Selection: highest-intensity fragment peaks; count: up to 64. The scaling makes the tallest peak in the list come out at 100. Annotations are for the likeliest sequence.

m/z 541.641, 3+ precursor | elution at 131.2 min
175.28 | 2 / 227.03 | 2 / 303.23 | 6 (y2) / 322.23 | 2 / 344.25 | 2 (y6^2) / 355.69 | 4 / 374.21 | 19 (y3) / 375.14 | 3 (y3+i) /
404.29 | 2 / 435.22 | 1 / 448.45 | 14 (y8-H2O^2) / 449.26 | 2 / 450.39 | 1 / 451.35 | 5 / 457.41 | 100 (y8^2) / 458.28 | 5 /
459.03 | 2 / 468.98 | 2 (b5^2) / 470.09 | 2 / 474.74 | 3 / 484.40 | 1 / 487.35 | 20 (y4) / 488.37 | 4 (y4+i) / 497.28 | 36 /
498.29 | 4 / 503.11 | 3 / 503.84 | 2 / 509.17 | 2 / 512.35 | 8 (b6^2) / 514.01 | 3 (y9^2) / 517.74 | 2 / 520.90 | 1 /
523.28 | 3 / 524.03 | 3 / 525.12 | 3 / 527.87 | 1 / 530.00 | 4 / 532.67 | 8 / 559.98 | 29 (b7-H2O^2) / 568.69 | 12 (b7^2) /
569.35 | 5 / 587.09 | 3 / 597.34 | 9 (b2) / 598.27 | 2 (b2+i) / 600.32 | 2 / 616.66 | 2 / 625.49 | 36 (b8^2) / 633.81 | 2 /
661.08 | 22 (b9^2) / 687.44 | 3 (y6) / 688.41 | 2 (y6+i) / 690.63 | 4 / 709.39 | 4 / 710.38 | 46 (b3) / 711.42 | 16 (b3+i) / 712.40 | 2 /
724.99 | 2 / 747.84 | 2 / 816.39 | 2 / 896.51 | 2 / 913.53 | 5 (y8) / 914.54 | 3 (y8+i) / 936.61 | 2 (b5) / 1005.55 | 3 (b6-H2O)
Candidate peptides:
1. (tmtpro)-YEIPESLLAQR (99%)
Monoisotopic mass: 1621.9000 Da; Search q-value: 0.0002; Protein: Synaptotagmin-like protein 4 (SYTL4, Q96C24); Residues: 430-440; Taxon: Homo sapiens

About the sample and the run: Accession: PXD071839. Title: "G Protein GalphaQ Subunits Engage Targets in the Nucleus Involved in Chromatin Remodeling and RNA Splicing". The sample material stems from Homo sapiens. Recorded for this sample: strain: HEK293A; material: cells; extract: streptavidin pulldown of biotinylated proteins; multiplexed conditions: Galphaq(Q209L)-TurboID, Galphaq(wild type)-TurboID, TurboID-CaaX control. Digested with trypsin. For these measurements the instrument was Orbitrap Fusion and fragmentation was done by CID. MS2 resolution: low (0.5 m/z tolerance).